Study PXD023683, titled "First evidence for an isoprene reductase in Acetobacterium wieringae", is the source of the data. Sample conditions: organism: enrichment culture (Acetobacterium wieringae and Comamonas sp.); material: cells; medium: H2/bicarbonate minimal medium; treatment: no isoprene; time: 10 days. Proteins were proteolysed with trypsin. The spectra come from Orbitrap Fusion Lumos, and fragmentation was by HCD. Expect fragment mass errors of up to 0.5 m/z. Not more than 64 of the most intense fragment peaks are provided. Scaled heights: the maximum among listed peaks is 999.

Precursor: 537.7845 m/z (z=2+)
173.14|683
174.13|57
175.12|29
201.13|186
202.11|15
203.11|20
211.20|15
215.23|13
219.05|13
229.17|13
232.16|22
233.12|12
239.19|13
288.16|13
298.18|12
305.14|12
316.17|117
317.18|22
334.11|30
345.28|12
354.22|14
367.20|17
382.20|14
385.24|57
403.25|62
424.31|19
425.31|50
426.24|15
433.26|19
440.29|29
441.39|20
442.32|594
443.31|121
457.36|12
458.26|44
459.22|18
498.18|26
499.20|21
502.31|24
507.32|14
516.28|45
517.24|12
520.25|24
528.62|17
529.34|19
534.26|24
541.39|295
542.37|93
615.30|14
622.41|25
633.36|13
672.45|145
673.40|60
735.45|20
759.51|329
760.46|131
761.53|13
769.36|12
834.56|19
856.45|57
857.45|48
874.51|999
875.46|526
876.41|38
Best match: SIDSMVPIGR, near certain, 99%
PTMs: none | Monoisotopic mass: 1073.5539 Da | Precursor error: +0.5 ppm
Fragment ions: 874.51 y8, 173.14 a2, 442.32 y4, 875.46 y8 iso1, 759.51 y7, 541.39 y5, 201.13 b2, 672.45 y6, 760.46 y7 iso1, 443.31 y4 iso1, 316.17 b3, 542.37 y5 iso1, 403.25 b4, 673.40 y6 iso1, 385.24 b4-H2O, 856.45 y8-H2O, 425.31 y4-NH3, 516.28 b5-H2O, 175.12 y1, 534.26 b5, 232.16 y2, 426.24 y4-NH3 iso1, 517.24 b5-H2O iso1